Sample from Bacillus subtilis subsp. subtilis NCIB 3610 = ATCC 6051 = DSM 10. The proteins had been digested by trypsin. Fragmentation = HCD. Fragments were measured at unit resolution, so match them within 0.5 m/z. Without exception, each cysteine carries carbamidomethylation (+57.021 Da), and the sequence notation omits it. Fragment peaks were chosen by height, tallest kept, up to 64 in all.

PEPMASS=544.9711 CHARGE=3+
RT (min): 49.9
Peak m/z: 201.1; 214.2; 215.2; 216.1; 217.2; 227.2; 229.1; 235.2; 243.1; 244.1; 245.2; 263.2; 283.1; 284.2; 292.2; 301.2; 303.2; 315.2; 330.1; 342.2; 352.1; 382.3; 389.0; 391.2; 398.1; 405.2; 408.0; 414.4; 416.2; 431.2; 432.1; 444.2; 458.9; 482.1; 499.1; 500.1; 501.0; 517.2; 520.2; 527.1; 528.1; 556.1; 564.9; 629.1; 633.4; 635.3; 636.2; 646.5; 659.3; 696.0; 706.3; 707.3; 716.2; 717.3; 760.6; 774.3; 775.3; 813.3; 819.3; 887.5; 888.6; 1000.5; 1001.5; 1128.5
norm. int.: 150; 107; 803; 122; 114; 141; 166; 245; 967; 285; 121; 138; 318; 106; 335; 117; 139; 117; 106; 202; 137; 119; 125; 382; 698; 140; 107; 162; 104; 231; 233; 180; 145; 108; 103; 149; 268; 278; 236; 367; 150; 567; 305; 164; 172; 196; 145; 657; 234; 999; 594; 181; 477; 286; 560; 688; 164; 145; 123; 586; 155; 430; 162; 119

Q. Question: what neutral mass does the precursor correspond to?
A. Applying (m/z − 1.00728) × 3 yields 1631.891 Da.

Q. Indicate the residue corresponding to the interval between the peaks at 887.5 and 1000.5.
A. Taking the difference yields 113.0, in agreement with leucine or isoleucine (L/I), residue mass 113.1.

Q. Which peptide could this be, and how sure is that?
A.
1. IEVYQLIDDIQKR 0.99

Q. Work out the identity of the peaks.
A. 696.0 y11++ | 243.1 b2+ | 215.2 a2+ | 774.3 y6+ | 646.5 y10++ | 887.5 y7+ | 760.6 y12++ | 1000.5 y8+ | 564.9 y9++ | 501.0 y8++ | 659.3 y5+ | 431.2 y3+ | 342.2 b3+ | 444.2 y7++ | 633.4 b5+ | 775.3 y6+ 13C | 1001.5 y8+ 13C | 888.6 y7+ 13C | 303.2 y2+ | 1128.5 y9+

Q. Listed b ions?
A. b2, b3 and b5.

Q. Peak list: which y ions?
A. y2, y3, y5, y6, y7, y8, y9, y10, y11 and y12.